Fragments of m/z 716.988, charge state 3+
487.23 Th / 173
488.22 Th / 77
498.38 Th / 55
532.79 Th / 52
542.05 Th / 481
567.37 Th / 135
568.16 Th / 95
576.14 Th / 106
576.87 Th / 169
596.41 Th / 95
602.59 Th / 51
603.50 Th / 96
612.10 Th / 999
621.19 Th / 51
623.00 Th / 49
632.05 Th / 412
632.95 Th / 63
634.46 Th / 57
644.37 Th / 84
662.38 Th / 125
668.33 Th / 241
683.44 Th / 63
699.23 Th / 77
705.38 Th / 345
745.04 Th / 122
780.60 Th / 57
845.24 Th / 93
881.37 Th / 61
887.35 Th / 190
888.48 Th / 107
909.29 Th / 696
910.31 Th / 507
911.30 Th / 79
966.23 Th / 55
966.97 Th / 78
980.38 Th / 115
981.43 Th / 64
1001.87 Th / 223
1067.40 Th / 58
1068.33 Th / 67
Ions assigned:
| m/z | ion |
|---|---|
| 612.10 | y6 |
| 909.29 | y9 +PEA |
| 980.38 | y10 +A |
| 1067.40 | y11 +S |
| 487.23 | b3 +(+229.16)-AAD |
| 881.37 | b7 |
| 845.24 | b15 2+ |
| 1001.87 | b19 2+ |
| 488.22 | b3 isotope |
| 910.31 | y9 isotope |
| 981.43 | y10 isotope |
Leading candidate: (+229.16)-AADPPAENSSAPEAEQGGAE plus a sodium ion in place of a proton (+21.982 Da), site not determined
Probability correct: 40%
Close rivals: something unlisted 60%

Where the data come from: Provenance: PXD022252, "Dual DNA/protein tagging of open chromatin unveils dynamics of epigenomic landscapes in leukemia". Sample: Homo sapiens. The study introduces iDAPT, a combined transposase/peroxidase method that tags DNA and proteins at accessible chromatin, and uses iDAPT-MS to identify proteins bound to open chromatin. It was applied to human leukemia cell lines, including granulocytic differentiation of acute promyelocytic leukemia cells. Conditions are multiplexed by TMT labelling within each run. The sample: material: nuclear lysate; extract: streptavidin enrichment of biotin-tagged chromatin proteins. The proteins had been digested by trypsin. Fragment spectra were generated by CID and measured on LTQ Orbitrap. MS2 resolution: low (0.5 m/z tolerance).